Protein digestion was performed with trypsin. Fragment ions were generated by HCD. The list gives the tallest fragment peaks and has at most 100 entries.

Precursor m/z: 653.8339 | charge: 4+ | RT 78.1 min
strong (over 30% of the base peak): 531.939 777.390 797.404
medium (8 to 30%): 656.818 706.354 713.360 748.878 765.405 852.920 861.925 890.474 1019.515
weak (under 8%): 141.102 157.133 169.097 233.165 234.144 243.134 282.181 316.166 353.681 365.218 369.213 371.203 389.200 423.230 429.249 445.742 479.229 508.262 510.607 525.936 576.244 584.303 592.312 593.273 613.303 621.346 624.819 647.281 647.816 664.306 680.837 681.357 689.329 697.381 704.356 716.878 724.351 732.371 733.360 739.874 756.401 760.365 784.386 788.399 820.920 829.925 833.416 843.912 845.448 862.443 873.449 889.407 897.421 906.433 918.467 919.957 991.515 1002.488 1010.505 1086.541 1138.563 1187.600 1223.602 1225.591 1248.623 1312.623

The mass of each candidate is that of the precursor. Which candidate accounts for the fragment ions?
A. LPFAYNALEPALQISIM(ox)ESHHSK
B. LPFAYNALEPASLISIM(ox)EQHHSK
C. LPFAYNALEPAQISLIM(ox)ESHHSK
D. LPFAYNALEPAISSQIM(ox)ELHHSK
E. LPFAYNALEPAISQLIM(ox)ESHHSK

Candidate D, LPFAYNALEPAISSQIM(ox)ELHHSK.

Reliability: 0.98
Fragment annotation: int PA-28 (141.10); int PA (169.10); y2 (234.14); int LE (243.13); int PAI (282.18); int PFA (316.17); int PAIS (369.21); y3 (371.20); b4 (429.25); int PFAY (479.23); y4 (508.26); y14^3 (531.94); int PAISSQ (584.30); b5 (592.31); int PFAYN (593.27); y10^2 (613.30); y5 (621.35); y11-64^2 (624.82); y11-18^2 (647.82); y11^2 (656.82); int PFAYNA (664.31); y12-64^2 (681.36); b6-17 (689.33); y12-18^2 (704.36); b6 (706.35); y12^2 (713.36); y13-64^2 (716.88); y6-18 (732.37); y6-17 (733.36); y13-18^2 (739.87); y13^2 (748.88); b7-17 (760.37); y14-64^2 (765.41); b7 (777.39); y14-18^2 (788.40); y14^2 (797.40); y15-64^2 (829.93); y15-18^2 (852.92); y15^2 (861.93); b8-17 (873.45); b8 (890.47); y7 (897.42); y16^2 (918.47); b9-17 (1002.49); y8 (1010.51); b9 (1019.52); y9 (1138.56); b11 (1187.60); y10 (1225.59); y11-64 (1248.62); y11 (1312.62)